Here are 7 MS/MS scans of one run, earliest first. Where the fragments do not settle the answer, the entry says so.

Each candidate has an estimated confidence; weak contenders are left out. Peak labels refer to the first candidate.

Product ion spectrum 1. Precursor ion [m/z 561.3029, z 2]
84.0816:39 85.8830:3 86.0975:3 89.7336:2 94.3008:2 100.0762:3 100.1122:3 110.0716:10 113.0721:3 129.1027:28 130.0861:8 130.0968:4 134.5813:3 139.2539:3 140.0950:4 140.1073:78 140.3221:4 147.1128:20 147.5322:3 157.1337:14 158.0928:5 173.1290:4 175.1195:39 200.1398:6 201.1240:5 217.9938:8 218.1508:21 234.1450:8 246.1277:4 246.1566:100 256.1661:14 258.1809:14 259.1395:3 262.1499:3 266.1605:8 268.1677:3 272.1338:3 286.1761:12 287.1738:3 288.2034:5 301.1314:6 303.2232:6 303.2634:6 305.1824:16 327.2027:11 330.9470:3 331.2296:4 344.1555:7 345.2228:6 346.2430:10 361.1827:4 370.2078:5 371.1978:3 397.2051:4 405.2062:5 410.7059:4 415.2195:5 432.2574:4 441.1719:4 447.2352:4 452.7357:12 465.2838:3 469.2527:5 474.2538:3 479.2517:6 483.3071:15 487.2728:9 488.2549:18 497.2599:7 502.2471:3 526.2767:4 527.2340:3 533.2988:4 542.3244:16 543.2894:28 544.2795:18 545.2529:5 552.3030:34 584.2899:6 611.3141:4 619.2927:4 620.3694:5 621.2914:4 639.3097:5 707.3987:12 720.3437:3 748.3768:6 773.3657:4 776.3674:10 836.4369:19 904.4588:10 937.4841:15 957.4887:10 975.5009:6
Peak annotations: 84.0816: imm K-NH3; 110.0716: imm H; 129.1027: y1-H2O; 130.0861: y1-NH3; 147.1128: y1; 157.1337: a1; 200.1398: y2-H2O; 201.1240: y2-NH3; 218.1508: y2; 258.1809: a2; 268.1677: b2-H2O; 286.1761: b2; 346.2430: y3; 397.2051: b3-H2O; 415.2195: b3; 452.7357: b7++; 474.2538: a4; 479.2517: b8-H2O++; 483.3071: y4; 488.2549: b8++; 502.2471: b4; 552.3030: precursor-H2O++; 611.3141: a5; 620.3694: y5; 621.2914: b5-H2O; 639.3097: b5; 707.3987: y6; 748.3768: a6; 776.3674: b6; 836.4369: y7; 904.4588: b7; 937.4841: y8; 957.4887: b8-H2O; 975.5009: b8
Plausible peptides:
#1 K[Propionyl]TESHHKAK 80%
#2 [Propionyl]-KTESHHKAK 5%
The peaks do not settle the modification site.

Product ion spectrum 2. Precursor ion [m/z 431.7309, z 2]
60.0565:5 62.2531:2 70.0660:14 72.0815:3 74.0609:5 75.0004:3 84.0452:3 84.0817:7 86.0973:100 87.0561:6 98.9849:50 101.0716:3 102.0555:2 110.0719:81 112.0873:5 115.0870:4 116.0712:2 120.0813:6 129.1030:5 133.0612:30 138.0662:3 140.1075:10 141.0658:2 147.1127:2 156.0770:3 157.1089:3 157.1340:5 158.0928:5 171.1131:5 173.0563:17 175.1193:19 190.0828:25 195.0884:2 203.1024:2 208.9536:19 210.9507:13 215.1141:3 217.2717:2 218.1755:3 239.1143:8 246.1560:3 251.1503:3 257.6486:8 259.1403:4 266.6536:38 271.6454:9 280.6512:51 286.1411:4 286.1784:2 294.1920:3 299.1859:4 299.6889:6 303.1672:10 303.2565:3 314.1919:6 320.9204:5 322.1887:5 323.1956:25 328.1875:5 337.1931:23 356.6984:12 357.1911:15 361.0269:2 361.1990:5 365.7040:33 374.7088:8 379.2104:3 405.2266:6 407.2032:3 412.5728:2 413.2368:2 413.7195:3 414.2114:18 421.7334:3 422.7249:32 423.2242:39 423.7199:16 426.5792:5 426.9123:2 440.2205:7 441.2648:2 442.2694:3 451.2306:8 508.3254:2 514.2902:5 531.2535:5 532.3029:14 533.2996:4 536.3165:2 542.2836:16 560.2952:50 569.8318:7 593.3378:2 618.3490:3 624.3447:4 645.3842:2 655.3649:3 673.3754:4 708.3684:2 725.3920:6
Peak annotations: 74.0609: imm T; 86.0973: imm L/I; 87.0561: imm N; 110.0719: imm H; 133.0612: y1; 171.1131: int LG; 173.0563: y2-NH3; 190.0828: y2; 239.1143: b2; 251.1503: int HL; 271.6454: b4-H2O++; 280.6512: b4++; 286.1411: y3-NH3; 286.1784: int TK[Propionyl]; 294.1920: int K[Propionyl]H-CO; 303.1672: y3; 322.1887: int K[Propionyl]H; 328.1875: b5-H2O++; 337.1931: b5++; 356.6984: b6-H2O++; 357.1911: b6-NH3++; 365.7040: b6++; 405.2266: b3-H2O; 422.7249: precursor-H2O++; 532.3029: a4; 536.3165: int TK[Propionyl]HL; 542.2836: b4-H2O; 560.2952: b4; 624.3447: y5; 645.3842: a5; 655.3649: b5-H2O; 673.3754: b5; 708.3684: y6-NH3; 725.3920: y6
Plausible peptides:
#1 HTK[Propionyl]HLGN 90%
PTMs: propionylation on K3
Protein's organism: Homo sapiens

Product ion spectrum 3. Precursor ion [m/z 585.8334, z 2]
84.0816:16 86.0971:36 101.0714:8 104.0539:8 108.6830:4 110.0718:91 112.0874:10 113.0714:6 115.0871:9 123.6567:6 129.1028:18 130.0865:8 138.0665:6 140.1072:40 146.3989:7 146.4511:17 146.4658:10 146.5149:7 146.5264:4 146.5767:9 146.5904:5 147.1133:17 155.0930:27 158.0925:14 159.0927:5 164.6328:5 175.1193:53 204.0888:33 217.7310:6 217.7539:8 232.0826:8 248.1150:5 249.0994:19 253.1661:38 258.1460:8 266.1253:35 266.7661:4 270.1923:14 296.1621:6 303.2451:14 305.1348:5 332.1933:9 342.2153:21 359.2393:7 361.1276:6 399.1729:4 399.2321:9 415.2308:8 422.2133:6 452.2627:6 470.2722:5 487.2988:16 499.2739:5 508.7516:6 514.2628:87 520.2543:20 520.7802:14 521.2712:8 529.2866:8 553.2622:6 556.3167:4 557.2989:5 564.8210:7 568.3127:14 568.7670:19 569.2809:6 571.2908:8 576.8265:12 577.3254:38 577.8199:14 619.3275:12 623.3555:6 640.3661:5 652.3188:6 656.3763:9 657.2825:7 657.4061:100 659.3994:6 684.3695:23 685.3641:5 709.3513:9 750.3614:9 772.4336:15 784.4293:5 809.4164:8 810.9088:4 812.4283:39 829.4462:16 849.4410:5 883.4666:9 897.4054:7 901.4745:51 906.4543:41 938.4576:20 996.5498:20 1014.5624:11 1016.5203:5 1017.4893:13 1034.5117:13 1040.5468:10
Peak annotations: 86.0971: imm L/I; 101.0714: imm Q; 112.0874: imm R-NH3; 158.0925: y1-NH3; 175.1193: y1; 253.1661: b2-NH3; 270.1923: b2; 342.2153: y2-NH3; 359.2393: y2; 399.2321: b3; 470.2722: y3-NH3; 487.2988: y3; 514.2628: b4; 520.7802: y8-NH3++; 529.2866: y8++; 576.8265: precursor-H2O++; 577.3254: precursor-NH3++; 656.3763: a6; 657.4061: y5; 684.3695: b6; 772.4336: y6; 784.4293: a7; 812.4283: b7; 883.4666: y7-H2O; 901.4745: y7; 996.5498: b8; 1040.5468: y8-NH3
Plausible peptides:
#1 LREDGIQK[Propionyl]R 90%
PTMs: propionylation on K8
Protein's organism: Homo sapiens

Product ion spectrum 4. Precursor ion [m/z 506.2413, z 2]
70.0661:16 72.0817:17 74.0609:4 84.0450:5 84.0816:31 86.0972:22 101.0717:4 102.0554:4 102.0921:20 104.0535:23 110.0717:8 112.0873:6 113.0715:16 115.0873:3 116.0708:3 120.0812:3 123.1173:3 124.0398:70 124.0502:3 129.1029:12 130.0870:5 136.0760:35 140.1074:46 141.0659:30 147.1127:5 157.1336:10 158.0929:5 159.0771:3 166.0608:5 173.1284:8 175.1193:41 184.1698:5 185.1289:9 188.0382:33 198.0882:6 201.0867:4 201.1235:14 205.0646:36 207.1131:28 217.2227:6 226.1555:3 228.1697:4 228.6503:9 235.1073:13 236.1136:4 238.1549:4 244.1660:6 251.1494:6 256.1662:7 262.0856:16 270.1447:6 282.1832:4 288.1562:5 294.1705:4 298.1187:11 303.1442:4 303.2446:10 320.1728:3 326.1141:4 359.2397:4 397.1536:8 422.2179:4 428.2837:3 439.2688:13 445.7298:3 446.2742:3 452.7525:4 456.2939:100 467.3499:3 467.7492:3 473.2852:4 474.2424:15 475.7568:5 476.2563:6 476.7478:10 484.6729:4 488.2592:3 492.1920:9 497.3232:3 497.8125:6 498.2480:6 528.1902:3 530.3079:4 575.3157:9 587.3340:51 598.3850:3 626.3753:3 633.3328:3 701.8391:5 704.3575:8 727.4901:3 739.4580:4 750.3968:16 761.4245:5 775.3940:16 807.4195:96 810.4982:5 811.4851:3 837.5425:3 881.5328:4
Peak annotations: 70.0661: imm P; 104.0535: imm M; 112.0873: imm R-NH3; 136.0760: imm Y; 141.0659: b2-CH4SO; 158.0929: y1-NH3; 175.1193: y1; 198.0882: b3-CH4SO; 205.0646: b2; 262.0856: b3; 294.1705: y4++; 359.2397: y2; 439.2688: y3-NH3; 456.2939: y3; 474.2424: precursor-CH4SO++; 492.1920: b5-CH4SO; 587.3340: y4; 750.3968: y5; 807.4195: y6
Plausible peptides:
#1 GM[Oxidation]GYMPK[Propionyl]R 90%
PTMs: oxidation on M2 and propionylation on K7

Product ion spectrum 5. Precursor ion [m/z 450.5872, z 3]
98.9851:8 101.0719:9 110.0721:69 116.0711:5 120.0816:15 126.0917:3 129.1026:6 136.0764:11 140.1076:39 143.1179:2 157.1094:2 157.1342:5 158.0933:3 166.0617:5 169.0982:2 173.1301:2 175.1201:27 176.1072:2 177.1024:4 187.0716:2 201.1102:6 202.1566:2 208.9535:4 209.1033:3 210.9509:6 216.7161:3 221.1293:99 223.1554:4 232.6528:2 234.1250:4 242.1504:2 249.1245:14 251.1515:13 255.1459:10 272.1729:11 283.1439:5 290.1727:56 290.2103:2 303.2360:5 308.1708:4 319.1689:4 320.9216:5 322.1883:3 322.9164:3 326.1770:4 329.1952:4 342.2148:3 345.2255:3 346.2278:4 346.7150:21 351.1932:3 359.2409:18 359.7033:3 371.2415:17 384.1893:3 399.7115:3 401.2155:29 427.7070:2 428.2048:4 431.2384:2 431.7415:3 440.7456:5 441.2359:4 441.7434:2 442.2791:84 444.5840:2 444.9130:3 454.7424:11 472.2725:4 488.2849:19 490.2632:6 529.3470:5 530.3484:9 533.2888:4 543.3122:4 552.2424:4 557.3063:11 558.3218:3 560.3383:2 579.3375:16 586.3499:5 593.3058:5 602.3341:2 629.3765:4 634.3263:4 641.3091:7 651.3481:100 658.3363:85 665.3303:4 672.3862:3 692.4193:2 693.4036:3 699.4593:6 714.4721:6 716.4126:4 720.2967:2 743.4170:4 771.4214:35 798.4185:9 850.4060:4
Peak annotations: 110.0721: imm H; 157.1094: y1-H2O; 158.0933: y1-NH3; 175.1201: y1; 187.0716: int AD; 209.1033: int HA; 223.1554: int LH-CO; 251.1515: int LH; 255.1459: y2-NH3; 272.1729: y2; 290.1727: y5++; 308.1708: int HAV; 322.1883: int LHA; 346.7150: y6++; 371.2415: y3; 431.2384: y8-NH3++; 442.2791: y4; 444.5840: precursor-H2O+++; 444.9130: precursor-NH3+++; 454.7424: b7++; 472.2725: b3; 490.2632: b8++; 543.3122: b4; 579.3375: y5; 641.3091: b5-NH3; 658.3363: b5; 692.4193: y6; 771.4214: b6
Plausible peptides:
#1 RK[Propionyl]MADLHAVPR 90%
PTMs: propionylation on K2
Protein's organism: Homo sapiens

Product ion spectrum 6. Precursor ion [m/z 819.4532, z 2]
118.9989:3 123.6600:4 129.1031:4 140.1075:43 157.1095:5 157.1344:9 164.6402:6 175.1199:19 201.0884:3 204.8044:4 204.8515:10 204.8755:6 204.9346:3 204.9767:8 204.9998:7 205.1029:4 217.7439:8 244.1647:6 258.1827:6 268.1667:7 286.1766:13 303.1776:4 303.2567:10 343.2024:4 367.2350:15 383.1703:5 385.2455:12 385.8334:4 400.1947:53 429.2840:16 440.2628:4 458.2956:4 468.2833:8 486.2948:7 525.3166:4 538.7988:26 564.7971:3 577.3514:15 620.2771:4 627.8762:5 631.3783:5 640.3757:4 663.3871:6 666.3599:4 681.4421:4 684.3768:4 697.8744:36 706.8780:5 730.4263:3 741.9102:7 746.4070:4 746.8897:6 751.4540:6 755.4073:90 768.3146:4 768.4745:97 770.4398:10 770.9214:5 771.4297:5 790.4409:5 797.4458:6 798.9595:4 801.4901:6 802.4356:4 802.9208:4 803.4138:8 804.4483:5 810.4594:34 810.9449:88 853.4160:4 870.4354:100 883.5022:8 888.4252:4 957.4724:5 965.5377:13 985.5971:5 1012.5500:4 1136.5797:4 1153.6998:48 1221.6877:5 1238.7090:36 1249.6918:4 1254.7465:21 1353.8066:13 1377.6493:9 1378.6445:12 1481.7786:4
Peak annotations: 129.1031: y1-H2O; 244.1647: y2; 383.1703: b4-NH3; 400.1947: b4; 525.3166: int SPK[Propionyl]R; 681.4421: y5; 697.8744: b12++; 746.4070: b13++; 751.4540: y6-NH3; 755.4073: b7; 768.4745: y6; 810.4594: precursor-H2O++; 810.9449: precursor-NH3++; 853.4160: b8-NH3; 870.4354: b8; 883.5022: y7; 957.4724: b9; 1012.5500: y8; 1221.6877: y10-NH3; 1238.7090: y10
Plausible peptides:
#1 RAGDLLEDSPK[Propionyl]RPK 90%
PTMs: propionylation on K11
Protein's organism: Homo sapiens

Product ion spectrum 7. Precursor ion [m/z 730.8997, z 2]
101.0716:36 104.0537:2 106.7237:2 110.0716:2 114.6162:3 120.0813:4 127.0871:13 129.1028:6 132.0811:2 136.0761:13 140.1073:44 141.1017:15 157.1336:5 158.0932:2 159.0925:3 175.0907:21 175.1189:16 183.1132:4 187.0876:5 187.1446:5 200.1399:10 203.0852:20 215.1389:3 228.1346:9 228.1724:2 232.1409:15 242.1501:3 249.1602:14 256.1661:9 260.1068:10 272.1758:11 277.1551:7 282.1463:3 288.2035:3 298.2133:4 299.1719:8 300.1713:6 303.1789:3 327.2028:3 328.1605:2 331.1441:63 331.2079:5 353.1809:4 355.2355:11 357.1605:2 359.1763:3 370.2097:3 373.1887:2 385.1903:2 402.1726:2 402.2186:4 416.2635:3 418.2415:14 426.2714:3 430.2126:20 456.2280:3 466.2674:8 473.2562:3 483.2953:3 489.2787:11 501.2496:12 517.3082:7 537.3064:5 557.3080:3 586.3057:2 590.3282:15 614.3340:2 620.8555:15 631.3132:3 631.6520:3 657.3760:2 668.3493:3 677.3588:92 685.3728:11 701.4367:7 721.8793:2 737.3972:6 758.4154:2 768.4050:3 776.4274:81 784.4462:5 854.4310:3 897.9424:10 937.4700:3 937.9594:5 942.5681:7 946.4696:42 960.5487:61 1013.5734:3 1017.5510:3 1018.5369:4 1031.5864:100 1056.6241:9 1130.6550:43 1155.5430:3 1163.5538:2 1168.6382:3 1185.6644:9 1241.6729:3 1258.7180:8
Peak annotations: 101.0716: imm Q; 104.0537: imm M; 158.0932: y1-NH3; 175.0907: a2; 175.1189: y1; 200.1399: int QV-CO; 203.0852: b2; 228.1346: int QV; 228.1724: int AK[Propionyl]-CO; 232.1409: y2; 256.1661: int AK[Propionyl]; 260.1068: int MQ; 299.1719: int QVA; 331.1441: b3; 331.2079: y3; 355.2355: int VAK[Propionyl]; 359.1763: int MQV; 402.2186: a4; 418.2415: y4; 430.2126: b4; 473.2562: a5; 483.2953: int QVAK[Propionyl]; 489.2787: y5; 501.2496: b5; 590.3282: y6; 620.8555: y12-H2O++; 657.3760: a6; 668.3493: b6-NH3; 677.3588: y7; 685.3728: b6; 758.4154: y8-H2O; 776.4274: y8; 784.4462: b7; 960.5487: y9; 1013.5734: y10-H2O; 1031.5864: y10; 1130.6550: y11; 1258.7180: y12
Plausible peptides:
#1 AMQVAK[Propionyl]VSTASVGR 90%
PTMs: propionylation on K6
Protein's organism: Homo sapiens

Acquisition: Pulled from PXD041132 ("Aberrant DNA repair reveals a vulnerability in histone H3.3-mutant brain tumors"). The specimen is from Homo sapiens. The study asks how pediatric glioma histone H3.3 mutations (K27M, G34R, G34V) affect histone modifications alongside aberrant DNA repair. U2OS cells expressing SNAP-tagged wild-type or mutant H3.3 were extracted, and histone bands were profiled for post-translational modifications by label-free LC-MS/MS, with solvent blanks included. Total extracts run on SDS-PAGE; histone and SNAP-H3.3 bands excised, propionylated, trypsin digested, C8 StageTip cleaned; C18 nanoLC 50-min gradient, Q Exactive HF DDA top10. The sample: strain: U2OS; material: cells (histone gel bands from total extract). The digestion used trypsin. The spectra come from Q Exactive HF, and fragmentation was by HCD.